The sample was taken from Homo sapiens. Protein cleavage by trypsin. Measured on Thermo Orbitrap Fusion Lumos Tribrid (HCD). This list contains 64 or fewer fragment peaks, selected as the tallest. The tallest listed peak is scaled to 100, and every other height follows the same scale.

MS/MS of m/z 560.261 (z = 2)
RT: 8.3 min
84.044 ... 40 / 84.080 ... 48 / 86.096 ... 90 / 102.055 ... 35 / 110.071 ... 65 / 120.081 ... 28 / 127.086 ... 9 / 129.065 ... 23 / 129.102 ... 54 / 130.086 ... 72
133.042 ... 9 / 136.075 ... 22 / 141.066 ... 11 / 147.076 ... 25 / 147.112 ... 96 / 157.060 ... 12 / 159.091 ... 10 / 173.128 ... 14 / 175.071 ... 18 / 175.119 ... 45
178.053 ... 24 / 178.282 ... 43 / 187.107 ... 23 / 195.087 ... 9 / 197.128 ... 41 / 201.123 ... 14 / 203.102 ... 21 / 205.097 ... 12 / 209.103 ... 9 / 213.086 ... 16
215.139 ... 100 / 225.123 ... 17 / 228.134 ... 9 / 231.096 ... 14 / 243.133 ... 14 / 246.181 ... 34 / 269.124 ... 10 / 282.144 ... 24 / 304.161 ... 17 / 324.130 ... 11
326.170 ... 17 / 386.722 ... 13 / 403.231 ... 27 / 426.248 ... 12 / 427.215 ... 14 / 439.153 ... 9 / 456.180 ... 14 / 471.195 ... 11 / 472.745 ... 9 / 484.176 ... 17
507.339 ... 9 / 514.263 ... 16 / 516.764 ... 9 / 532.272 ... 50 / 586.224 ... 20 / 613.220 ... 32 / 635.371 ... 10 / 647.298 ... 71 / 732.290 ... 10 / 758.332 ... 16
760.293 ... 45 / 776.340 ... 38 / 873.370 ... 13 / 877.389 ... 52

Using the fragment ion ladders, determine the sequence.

From precursor m/z 560.261 and charge 2+, the neutral mass comes to 1118.507 Da.

y series, read from the C-terminus, beginning at water plus a proton (19.018):
y1 175.119: +156.101 = R
y2 304.161: +129.042 = E
y3 403.231: +99.070 = V
y4 532.272: +129.041 = E
y5 647.298: +115.026 = D
y6 776.340: +129.042 = E
y7 877.389: +101.049 = T
Difference between MH+ and the last y ion: 242.13 = a gap that could be E + L/I, or K + N

Result: {242.13}TEDEVER, incomplete where a mass is shown.

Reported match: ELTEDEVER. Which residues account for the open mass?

242.13 Da is EL, whose residues add up to 242.127.
The whole peptide comes to 1118.509 Da, against 1118.507 measured.

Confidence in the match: secure, 99%
Marked peaks: 84.04 = E-H2O immonium | 86.10 = L/I immonium | 102.06 = a1 | 175.12 = y1 | 215.14 = a2 | 225.12 = b2-H2O | 243.13 = b2 | 304.16 = y2 | 326.17 = b3-H2O | 403.23 = y3 | 514.26 = y4-H2O | 532.27 = y4 | 647.30 = y5 | 758.33 = y6-H2O | 776.34 = y6 | 877.39 = y7